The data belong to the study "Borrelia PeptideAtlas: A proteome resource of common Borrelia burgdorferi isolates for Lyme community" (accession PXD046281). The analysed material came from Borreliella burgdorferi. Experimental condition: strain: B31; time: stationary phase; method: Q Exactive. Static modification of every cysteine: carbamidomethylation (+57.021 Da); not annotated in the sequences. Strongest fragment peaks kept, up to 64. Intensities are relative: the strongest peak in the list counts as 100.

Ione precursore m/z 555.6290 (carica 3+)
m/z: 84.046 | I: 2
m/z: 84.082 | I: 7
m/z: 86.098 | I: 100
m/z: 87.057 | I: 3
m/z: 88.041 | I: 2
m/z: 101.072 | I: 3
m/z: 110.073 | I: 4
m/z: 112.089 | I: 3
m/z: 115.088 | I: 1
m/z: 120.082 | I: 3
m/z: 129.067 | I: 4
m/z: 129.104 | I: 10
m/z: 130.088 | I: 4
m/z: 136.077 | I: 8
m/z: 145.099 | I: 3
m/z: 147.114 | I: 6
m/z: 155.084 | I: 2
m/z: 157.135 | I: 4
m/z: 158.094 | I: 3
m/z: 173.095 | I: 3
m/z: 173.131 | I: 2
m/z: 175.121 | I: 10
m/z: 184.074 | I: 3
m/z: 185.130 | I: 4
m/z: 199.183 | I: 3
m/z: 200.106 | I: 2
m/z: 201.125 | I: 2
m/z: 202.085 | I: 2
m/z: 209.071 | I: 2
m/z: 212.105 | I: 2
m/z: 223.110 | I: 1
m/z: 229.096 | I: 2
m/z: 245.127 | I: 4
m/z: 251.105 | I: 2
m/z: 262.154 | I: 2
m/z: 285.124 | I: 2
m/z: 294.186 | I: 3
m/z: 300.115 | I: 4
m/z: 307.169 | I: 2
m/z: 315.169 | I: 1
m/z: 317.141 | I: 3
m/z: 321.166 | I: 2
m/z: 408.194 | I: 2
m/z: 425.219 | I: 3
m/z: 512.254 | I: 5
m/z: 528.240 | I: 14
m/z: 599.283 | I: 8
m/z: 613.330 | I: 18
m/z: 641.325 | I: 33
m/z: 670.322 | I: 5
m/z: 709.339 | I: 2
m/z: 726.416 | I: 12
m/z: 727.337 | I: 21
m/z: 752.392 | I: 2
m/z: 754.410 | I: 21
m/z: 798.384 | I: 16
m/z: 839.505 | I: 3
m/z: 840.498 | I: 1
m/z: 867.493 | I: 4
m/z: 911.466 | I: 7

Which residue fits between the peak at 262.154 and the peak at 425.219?
Observed 163.065, residue mass 163.063, matched to tyrosine (Y).

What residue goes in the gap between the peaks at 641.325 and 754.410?
Difference 113.085, in line with leucine or isoleucine (L/I) (residue mass 113.084).

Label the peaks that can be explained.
{"175.121": "y1+", "262.154": "y2+", "425.219": "y3+", "512.254": "y4+", "599.283": "y5+", "670.322": "y6+", "727.337": "y7+", "798.384": "y8+", "911.466": "y9+", "317.141": "b2+", "528.240": "b4+", "641.325": "b5+", "321.166": "b5++", "754.410": "b6+", "867.493": "b7+", "158.094": "y1-NH3+", "245.127": "y2-NH3+", "408.194": "y3-NH3+", "709.339": "y7-H2O+", "300.115": "b2-NH3+", "613.330": "a5+", "726.416": "a6+", "839.505": "a7+", "101.072": "AG-CO internal", "129.067": "AG internal", "157.135": "IA-CO internal", "185.130": "IA internal", "200.106": "AGA internal", "212.105": "PN internal", "223.110": "SY-CO internal", "251.105": "SY internal", "86.098": "Imm-L/I", "87.057": "Imm-N", "112.089": "Imm-R-NH3", "136.077": "Imm-Y", "840.498": "a7+ M+1"}

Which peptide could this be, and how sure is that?
CRPNLIIAGASSYSR
Confidence: confident, 99%

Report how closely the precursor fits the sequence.
The calculated value is m/z 555.6228, and the resulting error is +11.2 ppm.

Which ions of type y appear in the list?
y1, y2, y3, y4, y5, y6, y7, y8 and y9.

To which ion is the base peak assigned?
m/z 86.098 is assigned as Imm-L/I, that is, the immonium ion of leucine or isoleucine.